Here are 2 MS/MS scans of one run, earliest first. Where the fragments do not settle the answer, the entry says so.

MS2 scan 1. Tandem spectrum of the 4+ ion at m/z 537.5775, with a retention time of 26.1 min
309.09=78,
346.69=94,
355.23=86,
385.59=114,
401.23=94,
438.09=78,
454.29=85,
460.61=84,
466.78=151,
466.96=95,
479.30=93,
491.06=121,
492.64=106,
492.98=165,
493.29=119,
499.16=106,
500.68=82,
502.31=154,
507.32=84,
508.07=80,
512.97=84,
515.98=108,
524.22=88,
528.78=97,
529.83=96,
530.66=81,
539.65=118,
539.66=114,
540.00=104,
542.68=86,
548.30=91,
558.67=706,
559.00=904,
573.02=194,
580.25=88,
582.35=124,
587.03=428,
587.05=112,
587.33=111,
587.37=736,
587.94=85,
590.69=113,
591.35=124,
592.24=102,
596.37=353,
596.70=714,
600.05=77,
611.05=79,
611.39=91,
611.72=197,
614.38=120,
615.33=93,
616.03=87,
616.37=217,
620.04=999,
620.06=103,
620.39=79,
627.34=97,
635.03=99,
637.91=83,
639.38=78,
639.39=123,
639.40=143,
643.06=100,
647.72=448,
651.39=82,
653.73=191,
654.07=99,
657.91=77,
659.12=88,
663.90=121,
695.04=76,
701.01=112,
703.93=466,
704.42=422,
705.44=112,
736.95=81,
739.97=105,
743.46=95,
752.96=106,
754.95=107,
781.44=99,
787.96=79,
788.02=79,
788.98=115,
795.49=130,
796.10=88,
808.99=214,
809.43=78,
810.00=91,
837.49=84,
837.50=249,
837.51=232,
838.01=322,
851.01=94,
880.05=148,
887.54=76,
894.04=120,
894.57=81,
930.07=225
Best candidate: RKRTPRHAGIMITIVWVI, fair, 65%
Fragment assignments: {"y13^2": 754.95, "b5": 639.40, "b6": 795.49, "b7^2": 466.78, "b8^2": 502.31, "b10^2": 587.37, "b8-H2O^2": 493.29}

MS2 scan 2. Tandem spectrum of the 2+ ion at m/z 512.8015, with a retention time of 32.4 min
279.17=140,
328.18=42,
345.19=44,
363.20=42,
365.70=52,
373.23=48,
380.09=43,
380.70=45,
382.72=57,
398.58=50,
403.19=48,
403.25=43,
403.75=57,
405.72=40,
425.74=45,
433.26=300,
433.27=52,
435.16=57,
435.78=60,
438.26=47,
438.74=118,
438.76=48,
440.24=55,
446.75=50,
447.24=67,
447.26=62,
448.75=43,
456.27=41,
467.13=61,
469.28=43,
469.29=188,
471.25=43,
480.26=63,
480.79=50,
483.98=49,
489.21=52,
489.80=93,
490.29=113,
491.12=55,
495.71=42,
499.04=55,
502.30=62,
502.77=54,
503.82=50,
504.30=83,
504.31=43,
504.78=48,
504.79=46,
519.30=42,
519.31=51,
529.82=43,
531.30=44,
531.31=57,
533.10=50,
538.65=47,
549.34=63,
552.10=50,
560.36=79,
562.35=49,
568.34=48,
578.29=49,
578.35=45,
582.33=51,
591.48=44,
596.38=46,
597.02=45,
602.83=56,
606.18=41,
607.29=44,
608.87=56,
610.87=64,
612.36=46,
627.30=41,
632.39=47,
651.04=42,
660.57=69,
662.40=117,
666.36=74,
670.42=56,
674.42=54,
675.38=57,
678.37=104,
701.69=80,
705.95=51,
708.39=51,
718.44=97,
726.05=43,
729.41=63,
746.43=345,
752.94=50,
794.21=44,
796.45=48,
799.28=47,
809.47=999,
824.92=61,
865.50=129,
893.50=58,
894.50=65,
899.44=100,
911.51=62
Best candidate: SKFRLNFL, firm, 98%
Monoisotopic mass: 1023.5866 Da; From protein: Trifunctional enzyme subunit beta, mitochondrial (Hadhb, Q99JY0); Organism: Mus musculus
Fragment assignments: {"y2": 279.17, "y5": 662.40, "y6": 809.47, "y7^2": 469.29, "b3": 363.20, "b4": 519.31, "b5": 632.39, "b6": 746.43, "b7": 893.50, "b7^2": 447.26, "b3-H2O": 345.19, "b6-NH3": 729.41, "b7-H2O^2": 438.26, "b7-NH3^2": 438.74, "a7": 865.50, "internal FRLN": 531.30, "b7-H2O^2 M+1": 438.76}

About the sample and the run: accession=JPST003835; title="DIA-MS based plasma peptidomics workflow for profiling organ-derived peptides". Taxon: Mus musculus. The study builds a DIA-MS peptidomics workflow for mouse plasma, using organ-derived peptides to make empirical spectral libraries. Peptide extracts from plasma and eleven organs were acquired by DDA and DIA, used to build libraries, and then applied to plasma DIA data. Peptides analyzed as is, no protease digest. The spectra were recorded on timsTOF HT.